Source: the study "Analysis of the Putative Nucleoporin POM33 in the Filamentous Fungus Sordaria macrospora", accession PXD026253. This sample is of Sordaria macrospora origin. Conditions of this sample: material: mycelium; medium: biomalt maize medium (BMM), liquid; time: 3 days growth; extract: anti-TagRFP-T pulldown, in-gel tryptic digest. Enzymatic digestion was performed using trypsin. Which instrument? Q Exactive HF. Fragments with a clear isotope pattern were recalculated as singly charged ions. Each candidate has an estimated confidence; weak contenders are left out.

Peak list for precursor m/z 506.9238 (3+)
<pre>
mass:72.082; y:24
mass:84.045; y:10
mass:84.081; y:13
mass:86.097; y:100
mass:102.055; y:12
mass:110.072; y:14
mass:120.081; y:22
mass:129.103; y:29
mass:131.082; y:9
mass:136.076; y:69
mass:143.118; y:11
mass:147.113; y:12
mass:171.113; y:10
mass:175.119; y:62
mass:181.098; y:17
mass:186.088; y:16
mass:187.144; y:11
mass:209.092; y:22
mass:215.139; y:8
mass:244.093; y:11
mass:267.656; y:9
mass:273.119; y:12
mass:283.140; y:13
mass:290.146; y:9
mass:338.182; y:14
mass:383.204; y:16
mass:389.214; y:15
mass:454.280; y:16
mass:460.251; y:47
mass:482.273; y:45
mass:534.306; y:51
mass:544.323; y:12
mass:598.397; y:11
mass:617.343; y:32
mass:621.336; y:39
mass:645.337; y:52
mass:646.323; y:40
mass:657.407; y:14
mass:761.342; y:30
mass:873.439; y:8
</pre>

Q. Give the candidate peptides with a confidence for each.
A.
#1 RPEVYIDGEAVDR: 99%

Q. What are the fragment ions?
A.
imm L/I	86.097
imm Y	136.076
y1	175.119
b5	645.337
y4	460.251
b4	482.273
a5	617.343
y7	761.342
imm V	72.082
b3	383.204
a4	454.280
y3	389.214
imm E	102.055
y2-NH3	273.119
AV-CO internal	143.118
imm E-H2O	84.045
AV internal	171.113
y2	290.146